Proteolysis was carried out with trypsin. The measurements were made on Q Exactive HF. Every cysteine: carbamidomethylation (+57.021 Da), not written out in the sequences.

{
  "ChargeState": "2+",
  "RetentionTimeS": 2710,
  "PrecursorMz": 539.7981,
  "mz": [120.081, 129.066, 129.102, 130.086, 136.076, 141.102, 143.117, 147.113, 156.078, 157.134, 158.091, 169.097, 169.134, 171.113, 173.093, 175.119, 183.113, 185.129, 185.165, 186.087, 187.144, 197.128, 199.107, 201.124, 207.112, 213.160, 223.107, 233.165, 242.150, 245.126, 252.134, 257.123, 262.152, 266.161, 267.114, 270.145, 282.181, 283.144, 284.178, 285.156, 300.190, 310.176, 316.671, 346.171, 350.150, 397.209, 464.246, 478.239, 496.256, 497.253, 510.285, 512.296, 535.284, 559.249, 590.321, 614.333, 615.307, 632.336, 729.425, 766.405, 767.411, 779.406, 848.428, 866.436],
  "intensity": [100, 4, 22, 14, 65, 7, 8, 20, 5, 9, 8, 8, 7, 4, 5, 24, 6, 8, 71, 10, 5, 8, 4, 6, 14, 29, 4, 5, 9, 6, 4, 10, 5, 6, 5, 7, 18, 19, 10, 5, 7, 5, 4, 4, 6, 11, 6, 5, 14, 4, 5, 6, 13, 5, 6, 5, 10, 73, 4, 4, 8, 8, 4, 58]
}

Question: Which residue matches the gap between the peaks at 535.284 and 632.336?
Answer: Observed 97.052, residue mass 97.053, matched to proline (P).

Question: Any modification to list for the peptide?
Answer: No modification to report.

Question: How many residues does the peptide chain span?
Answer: Its length is 10 residues.

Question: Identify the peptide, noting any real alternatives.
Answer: LVSFPATTSR [confident, 99%]

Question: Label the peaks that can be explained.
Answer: 120.08 [Imm-F], 141.10 [int(PA-CO)], 158.09 [y1-NH3], 169.10 [int(PA)], 173.09 [int(AT)], 175.12 [y1], 185.17 [a2], 213.16 [b2], 245.13 [y2-NH3], 252.13 [int(PAT-H2O)], 262.15 [y2], 270.15 [int(PAT)], 282.18 [b3-H2O], 300.19 [b3], 316.67 [y6++], 346.17 [y3-NH3], 464.25 [y4], 535.28 [y5], 615.31 [y6-NH3], 632.34 [y6], 779.41 [y7], 848.43 [y8-H2O], 866.44 [y8]